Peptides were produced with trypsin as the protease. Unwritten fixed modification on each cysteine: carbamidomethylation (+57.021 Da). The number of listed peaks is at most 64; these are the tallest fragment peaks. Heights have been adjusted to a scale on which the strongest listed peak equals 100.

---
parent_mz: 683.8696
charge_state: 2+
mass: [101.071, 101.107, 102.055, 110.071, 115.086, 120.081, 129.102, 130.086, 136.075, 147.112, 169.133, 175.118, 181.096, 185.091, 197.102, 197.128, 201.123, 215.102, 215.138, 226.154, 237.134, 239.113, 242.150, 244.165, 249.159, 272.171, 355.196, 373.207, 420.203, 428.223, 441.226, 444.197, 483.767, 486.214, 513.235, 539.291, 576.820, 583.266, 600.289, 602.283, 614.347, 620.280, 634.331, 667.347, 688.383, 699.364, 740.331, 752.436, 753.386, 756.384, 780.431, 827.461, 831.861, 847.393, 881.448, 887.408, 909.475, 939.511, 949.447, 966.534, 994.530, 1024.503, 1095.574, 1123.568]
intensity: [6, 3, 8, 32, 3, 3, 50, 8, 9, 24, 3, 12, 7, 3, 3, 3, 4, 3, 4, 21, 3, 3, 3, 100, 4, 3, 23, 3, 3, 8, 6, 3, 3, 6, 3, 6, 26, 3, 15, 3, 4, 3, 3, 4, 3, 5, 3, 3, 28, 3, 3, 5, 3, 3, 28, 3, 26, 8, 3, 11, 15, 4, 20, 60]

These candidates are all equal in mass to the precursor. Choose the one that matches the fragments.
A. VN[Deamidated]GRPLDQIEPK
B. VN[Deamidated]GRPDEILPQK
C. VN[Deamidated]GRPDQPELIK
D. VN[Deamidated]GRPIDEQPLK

Candidate A.

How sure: very high, 99%
Matched peaks:
147.112: y1 +K
244.165: y2 +P
373.207: y3 +E
614.347: y5 +QI
939.511: y8 +PLD
576.820: y10^2 +GR
634.331: y11^2 +N[Deamidated]
215.102: b2 +VN[Deamidated]
428.223: b4 +GR
753.386: b7 +PLD
881.448: b8 +Q
441.226: b8^2
994.530: b9 +I
1123.568: b10 +E
129.102: y1-H2O
130.086: y1-NH3
226.154: y2-H2O
355.196: y3-H2O
966.534: a9
1095.574: a10
242.150: internal QI
486.214: internal DQIE
101.071: imm(Q)
101.107: imm(K)
102.055: imm(E)